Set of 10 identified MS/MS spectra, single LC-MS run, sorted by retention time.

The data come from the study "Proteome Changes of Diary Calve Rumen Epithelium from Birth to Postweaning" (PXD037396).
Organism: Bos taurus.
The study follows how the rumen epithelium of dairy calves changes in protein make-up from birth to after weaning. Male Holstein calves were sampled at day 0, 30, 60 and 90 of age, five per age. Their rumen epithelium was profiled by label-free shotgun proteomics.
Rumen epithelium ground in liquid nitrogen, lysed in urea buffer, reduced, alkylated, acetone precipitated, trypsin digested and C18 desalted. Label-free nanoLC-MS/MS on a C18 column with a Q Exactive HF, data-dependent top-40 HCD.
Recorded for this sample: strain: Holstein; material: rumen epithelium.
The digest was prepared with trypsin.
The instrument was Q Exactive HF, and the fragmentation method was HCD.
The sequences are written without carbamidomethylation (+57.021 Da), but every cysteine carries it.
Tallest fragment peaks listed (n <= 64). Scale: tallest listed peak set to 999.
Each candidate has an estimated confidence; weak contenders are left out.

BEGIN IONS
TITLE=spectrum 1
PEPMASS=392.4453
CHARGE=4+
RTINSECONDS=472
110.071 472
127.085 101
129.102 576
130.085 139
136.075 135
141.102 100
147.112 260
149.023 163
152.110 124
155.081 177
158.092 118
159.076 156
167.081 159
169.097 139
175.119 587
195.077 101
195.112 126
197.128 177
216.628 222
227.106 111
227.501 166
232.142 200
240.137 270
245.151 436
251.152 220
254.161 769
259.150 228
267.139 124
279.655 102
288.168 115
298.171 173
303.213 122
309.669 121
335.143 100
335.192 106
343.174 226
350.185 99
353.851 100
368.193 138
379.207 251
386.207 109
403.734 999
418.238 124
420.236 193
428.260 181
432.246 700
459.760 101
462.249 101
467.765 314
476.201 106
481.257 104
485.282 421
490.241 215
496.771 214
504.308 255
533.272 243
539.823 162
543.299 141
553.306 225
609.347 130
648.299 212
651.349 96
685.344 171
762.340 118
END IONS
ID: AQLHQINNDDDRK
Reliability: probable, 90%
Mods: none
Calculated monoisotopic mass: 1565.7546 Da
Explained intensity: 18%
Source protein: Calcium-activated chloride channel regulator 2 (CLCA2, A0A3Q1LZW2)
Annotated peaks:
* 110.071 = imm. H
* 129.102 = y_1-18
* 130.085 = y_1-17
* 147.112 = y_1
* 152.110 = y_2(2+)
* 267.139 = y_4(2+)
* 303.213 = y_2
* 418.238 = y_3
* 533.272 = y_4
* 648.299 = y_5
* 762.340 = y_6

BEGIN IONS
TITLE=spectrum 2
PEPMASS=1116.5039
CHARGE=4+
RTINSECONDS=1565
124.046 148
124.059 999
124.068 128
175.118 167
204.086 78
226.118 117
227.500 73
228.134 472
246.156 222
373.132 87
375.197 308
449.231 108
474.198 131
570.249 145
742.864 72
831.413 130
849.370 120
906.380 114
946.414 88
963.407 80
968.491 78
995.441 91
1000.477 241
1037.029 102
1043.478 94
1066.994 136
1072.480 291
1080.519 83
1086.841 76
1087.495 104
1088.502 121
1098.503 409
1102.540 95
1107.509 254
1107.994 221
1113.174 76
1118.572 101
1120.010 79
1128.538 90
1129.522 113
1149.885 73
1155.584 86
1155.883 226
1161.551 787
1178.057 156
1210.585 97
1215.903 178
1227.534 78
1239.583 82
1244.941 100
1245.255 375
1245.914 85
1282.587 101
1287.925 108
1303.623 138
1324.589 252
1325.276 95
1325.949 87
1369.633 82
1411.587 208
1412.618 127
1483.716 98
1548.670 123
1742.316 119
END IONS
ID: LNMDQESYPQIQCNHHIVQQPQIIHSPHCEQSHSSQK
Reliability: probable, 90%
Mods: only the fixed ones
Calculated monoisotopic mass: 4462.0390 Da
Explained intensity: 32%
Source protein: POF1B actin binding protein (POF1B, A0A3Q1M9P6)
Annotated peaks:
* 228.134 = b_2
* 373.132 = internal-DQE
* 449.231 = y_4
* 474.198 = b_4
* 1000.477 = y_17(2+)
* 1120.010 = y_19-17(2+)
* 1128.538 = y_19(2+)
* 1161.551 = y_29(3+)
* 1178.057 = y_20(2+)
* 1215.903 = y_30(3+)
* 1227.534 = y_10
* 1244.941 = y_31(3+)
* 1287.925 = y_32(3+)
* 1324.589 = y_11
* 1411.587 = y_12
* 1412.618 = y_35(3+)
* 1548.670 = y_13

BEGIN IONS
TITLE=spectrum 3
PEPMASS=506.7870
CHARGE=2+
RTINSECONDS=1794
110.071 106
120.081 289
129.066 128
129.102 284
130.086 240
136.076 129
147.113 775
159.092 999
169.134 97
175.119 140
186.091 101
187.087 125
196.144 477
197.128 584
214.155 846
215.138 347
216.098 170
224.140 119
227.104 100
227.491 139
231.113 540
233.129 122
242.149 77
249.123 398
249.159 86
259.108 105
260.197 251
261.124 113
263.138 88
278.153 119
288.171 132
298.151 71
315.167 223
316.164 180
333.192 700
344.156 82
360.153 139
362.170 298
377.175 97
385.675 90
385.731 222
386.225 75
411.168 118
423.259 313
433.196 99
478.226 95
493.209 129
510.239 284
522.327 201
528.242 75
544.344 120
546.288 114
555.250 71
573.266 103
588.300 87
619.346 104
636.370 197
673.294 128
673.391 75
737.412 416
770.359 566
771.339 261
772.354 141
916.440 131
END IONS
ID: ELPELQGVK
Reliability: probable, 90%
Mods: none
Calculated monoisotopic mass: 1011.5601 Da
Explained intensity: 14%
Source protein: Phosphoribosylformylglycinamidine synthase (PFAS, F1N4K1)
Annotated peaks:
* 129.102 = y_1-18
* 130.086 = y_1-17
* 147.113 = y_1
* 215.138 = a_2
* 385.731 = y_7(2+)
* 544.344 = y_5
* 673.391 = y_6

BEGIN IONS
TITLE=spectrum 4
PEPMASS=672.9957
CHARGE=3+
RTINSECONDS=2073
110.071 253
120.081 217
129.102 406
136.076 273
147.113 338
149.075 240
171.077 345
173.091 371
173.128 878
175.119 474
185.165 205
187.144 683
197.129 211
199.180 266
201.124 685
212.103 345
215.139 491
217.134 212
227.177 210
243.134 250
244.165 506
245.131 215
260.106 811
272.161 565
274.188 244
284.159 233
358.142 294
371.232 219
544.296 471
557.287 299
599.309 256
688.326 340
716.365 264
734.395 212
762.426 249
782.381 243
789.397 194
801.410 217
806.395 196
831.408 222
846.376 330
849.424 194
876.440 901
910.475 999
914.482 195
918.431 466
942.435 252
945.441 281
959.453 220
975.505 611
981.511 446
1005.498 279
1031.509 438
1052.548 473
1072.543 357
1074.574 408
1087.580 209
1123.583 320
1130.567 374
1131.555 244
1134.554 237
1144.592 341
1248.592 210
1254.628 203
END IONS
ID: KEGGGGISCVLQDGHVFEK
Reliability: probable, 90%
Mods: only the fixed ones
Calculated monoisotopic mass: 2015.9735 Da
Explained intensity: 15%
Source protein: Oxygen-dependent coproporphyrinogen-III oxidase, mitochondrial (CPOX, E1BKY9)
Annotated peaks:
* 110.071 = imm. H
* 120.081 = imm. F
* 129.102 = y_1-18
* 147.113 = y_1
* 599.309 = b_7
* 716.365 = y_6
* 831.408 = y_7
* 846.376 = b_9
* 942.435 = y_8-17
* 945.441 = b_10
* 959.453 = y_8
* 1072.543 = y_9

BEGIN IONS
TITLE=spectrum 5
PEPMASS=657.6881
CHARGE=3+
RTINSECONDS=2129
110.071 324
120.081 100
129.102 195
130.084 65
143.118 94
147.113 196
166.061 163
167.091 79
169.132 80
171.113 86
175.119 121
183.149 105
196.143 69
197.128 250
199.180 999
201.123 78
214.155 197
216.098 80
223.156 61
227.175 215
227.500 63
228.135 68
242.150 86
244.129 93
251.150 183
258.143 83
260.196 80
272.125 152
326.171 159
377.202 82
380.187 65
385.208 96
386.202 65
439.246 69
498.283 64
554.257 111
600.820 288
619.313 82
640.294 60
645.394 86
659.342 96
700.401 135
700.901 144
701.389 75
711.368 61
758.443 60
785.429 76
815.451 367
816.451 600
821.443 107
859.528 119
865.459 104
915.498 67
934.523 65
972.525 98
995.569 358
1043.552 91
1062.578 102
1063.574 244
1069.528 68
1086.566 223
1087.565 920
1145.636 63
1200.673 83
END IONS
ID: QLSQDPIGHPIMHLSGIK
Reliability: probable, 90%
Mods: none
Calculated monoisotopic mass: 1970.0408 Da
Explained intensity: 22%
Source protein: Aldehyde oxidase 1 (AOX1, P48034)
Annotated peaks:
* 110.071 = imm. H
* 129.102 = y_1-18
* 130.084 = y_1-17
* 147.113 = y_1
* 214.155 = a_2
* 242.150 = b_2
* 260.196 = y_2
* 498.283 = y_9(2+)
* 554.257 = b_5-18
* 659.342 = b_12(2+)
* 700.401 = y_13(2+)
* 700.901 = y_13(2+) 13C
* 785.429 = y_7
* 865.459 = y_16(2+)
* 995.569 = y_9

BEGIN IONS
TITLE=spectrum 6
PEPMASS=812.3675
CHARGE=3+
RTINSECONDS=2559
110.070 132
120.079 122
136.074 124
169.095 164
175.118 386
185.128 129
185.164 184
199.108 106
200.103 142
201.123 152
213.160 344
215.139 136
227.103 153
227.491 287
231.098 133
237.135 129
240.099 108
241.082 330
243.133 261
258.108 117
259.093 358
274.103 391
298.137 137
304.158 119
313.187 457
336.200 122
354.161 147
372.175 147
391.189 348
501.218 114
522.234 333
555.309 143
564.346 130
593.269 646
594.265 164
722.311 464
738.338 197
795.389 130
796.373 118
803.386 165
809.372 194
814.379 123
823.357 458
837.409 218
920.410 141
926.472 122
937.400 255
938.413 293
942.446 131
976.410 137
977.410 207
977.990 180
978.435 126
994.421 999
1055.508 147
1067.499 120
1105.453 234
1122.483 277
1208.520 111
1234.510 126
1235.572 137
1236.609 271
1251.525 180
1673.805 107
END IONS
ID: IAQLEEELEEEQGNTEAMSER
Reliability: secure, 99%
Mods: none
Calculated monoisotopic mass: 2434.0806 Da
Explained intensity: 61%
Source protein: Myosin-11 (MYH11, A0A3Q1LWN6)
Annotated peaks:
* 175.118 = y_1
* 185.128 = b_2
* 200.103 = internal-AQ
* 215.139 = internal-LE-28
* 231.098 = internal-TE
* 240.099 = internal-EQ-18
* 241.082 = internal-EE-18
* 243.133 = internal-LE
* 258.108 = internal-EQ
* 259.093 = internal-EE
* 304.158 = y_2
* 313.187 = b_3
* 354.161 = internal-LEE-18
* 372.175 = internal-LEE
* 391.189 = y_3
* 501.218 = internal-LEEE
* 522.234 = y_4
* 555.309 = b_5
* 593.269 = y_5
* 722.311 = y_6
* 795.389 = b_7-18
* 796.373 = b_7-17
* 823.357 = y_7
* 926.472 = b_8
* 937.400 = y_8
* 976.410 = y_9-18
* 977.410 = y_9-17
* 994.421 = y_9
* 1055.508 = b_9
* 1105.453 = y_10-17
* 1122.483 = y_10
* 1234.510 = y_11-17
* 1251.525 = y_11
Further peaks fit a co-eluting peptide: VHVSEEGAEPEAMLEVLGPKPALPAGTEDTAKEDAANRK [z=5] - b_2 237.135, b_3 336.200, b_7 738.338, b_8 809.372, b_9 938.413, y_16 1673.805

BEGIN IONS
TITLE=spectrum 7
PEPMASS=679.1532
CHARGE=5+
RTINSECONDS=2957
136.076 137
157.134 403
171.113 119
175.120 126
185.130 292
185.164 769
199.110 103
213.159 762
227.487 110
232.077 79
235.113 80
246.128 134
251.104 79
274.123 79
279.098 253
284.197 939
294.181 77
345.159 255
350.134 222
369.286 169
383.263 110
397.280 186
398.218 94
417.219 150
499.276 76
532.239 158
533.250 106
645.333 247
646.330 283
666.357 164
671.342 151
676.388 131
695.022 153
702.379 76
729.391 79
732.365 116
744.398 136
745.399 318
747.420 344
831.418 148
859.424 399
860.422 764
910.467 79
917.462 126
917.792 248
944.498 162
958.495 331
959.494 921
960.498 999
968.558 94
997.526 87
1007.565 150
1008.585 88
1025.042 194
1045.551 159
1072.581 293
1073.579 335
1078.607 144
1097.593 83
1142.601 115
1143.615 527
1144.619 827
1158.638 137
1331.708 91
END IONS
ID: IACLALGTNEYHPFTLTSAPHEETLSLHIR
Reliability: probable, 90%
Mods: only the fixed ones
Calculated monoisotopic mass: 3390.7031 Da
Explained intensity: 17%
Source protein: NAD(P)H oxidase (H2O2-forming) (DUOX2, E1BMS3)
Annotated peaks:
* 136.076 = imm. Y
* 157.134 = a_2
* 175.120 = y_1
* 185.130 = b_2
* 345.159 = b_3
* 666.357 = y_11(2+)
* 729.391 = y_19(3+)
* 745.399 = y_13(2+)
* 917.462 = y_24(3+)
* 917.792 = y_24(3+) 13C
* 968.558 = y_8
* 1025.042 = y_18(2+)
* 1097.593 = y_9
* 1331.708 = y_11
Further peaks fit a co-eluting peptide: LVAIVDVIDQNR [z=2] - b_2 213.159, b_3 284.197, b_4 397.280, y_3 417.219, y_5 645.333, y_6 744.398, y_8 958.495

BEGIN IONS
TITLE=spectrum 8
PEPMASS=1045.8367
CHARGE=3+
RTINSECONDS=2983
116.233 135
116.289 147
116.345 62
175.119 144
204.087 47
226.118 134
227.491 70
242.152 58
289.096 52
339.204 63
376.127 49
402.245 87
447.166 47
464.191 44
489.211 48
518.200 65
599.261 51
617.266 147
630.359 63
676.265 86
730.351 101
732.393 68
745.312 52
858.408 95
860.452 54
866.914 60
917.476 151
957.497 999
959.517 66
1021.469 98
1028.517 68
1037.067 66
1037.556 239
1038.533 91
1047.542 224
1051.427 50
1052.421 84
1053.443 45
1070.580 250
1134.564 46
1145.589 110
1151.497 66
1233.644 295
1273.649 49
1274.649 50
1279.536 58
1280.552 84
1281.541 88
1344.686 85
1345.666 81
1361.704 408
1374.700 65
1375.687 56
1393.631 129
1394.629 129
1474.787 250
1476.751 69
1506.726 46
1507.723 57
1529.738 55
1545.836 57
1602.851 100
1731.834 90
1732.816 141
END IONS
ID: EAMCPGVTGEDSSLLLTTQVEGQTTNLQR
Reliability: probable, 90%
Mods: only the fixed ones
Calculated monoisotopic mass: 3134.4860 Da
Explained intensity: 11%
Source protein: Junction plakoglobin (JUP, Q8SPJ1)
Annotated peaks:
* 175.119 = y_1
* 732.393 = y_6
* 745.312 = b_7
* 860.452 = y_7
* 917.476 = y_8
* 1028.517 = y_9-18
* 1145.589 = y_10
* 1273.649 = y_11
* 1274.649 = y_11 13C
* 1374.700 = y_12

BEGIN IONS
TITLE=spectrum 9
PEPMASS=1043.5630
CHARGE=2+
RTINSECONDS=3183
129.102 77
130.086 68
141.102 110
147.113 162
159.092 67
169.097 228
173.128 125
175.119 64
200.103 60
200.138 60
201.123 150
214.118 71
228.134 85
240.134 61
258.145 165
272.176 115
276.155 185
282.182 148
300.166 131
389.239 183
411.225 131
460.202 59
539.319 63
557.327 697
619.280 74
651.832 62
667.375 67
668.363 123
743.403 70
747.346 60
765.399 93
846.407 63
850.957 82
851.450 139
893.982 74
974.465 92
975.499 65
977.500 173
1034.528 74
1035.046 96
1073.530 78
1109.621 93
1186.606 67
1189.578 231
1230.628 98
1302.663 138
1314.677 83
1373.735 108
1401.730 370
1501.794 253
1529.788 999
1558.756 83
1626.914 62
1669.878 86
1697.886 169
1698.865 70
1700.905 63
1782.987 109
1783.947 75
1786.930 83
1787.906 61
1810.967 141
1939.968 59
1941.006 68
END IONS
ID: LWCTFLRPDLVQPALEK
Reliability: secure, 99%
Mods: only the fixed ones
Calculated monoisotopic mass: 2085.1081 Da
Explained intensity: 74%
Annotated peaks:
* 129.102 = y_1-18
* 130.086 = y_1-17
* 141.102 = internal-PA-28
* 147.113 = y_1
* 159.092 = imm. W
* 169.097 = internal-PA
* 200.138 = internal-VQ-28
* 228.134 = internal-VQ
* 258.145 = y_2-18
* 272.176 = a_2
* 276.155 = y_2
* 282.182 = internal-PAL
* 300.166 = b_2
* 389.239 = y_3
* 411.225 = internal-PALE
* 460.202 = b_3
* 539.319 = y_5-18
* 557.327 = y_5
* 651.832 = b_10(2+)
* 667.375 = y_6-18
* 668.363 = y_6-17
* 765.399 = b_12(2+)
* 893.982 = y_15(2+)
* 977.500 = b_7
* 1035.046 = parent-17(2+)
* 1109.621 = y_10
* 1189.578 = b_9
* 1302.663 = b_10
* 1373.735 = a_11
* 1401.730 = b_11
* 1501.794 = a_12
* 1529.788 = b_12
* 1626.914 = y_14
* 1669.878 = a_14
* 1697.886 = b_14
* 1786.930 = y_15
* 1810.967 = b_15
Further peaks fit a co-eluting peptide: SIVNLDEGALVQVQNWDGK [z=2] - b_2 201.123, y_5 619.280, y_7 846.407, y_8 974.465, y_9 1073.530, y_12 1314.677, y_14 1558.756

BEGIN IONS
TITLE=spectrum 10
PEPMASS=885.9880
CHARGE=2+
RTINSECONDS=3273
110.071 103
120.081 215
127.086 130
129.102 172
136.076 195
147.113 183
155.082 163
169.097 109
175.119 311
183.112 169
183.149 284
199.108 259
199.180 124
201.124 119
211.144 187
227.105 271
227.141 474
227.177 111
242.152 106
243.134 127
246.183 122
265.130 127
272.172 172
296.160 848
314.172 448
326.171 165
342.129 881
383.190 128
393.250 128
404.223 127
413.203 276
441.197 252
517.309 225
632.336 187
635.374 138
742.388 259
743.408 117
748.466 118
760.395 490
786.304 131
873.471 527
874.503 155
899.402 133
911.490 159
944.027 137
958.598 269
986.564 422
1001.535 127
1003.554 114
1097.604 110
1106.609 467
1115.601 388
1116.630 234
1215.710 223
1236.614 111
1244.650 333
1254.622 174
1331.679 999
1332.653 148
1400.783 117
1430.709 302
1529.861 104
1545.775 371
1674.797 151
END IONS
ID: LQEGQVLEFVVASVPR
Reliability: probable, 90%
Mods: none
Calculated monoisotopic mass: 1769.9676 Da
Explained intensity: 11%
Source protein: Laminin subunit beta-2 (LAMB2, E1BDK6)
Annotated peaks:
* 120.081 = imm. F
* 175.119 = y_1
* 242.152 = b_2
* 272.172 = y_2
* 874.503 = y_8
* 1003.554 = y_9
* 1116.630 = y_10
* 1215.710 = y_11
* 1400.783 = y_13
* 1529.861 = y_14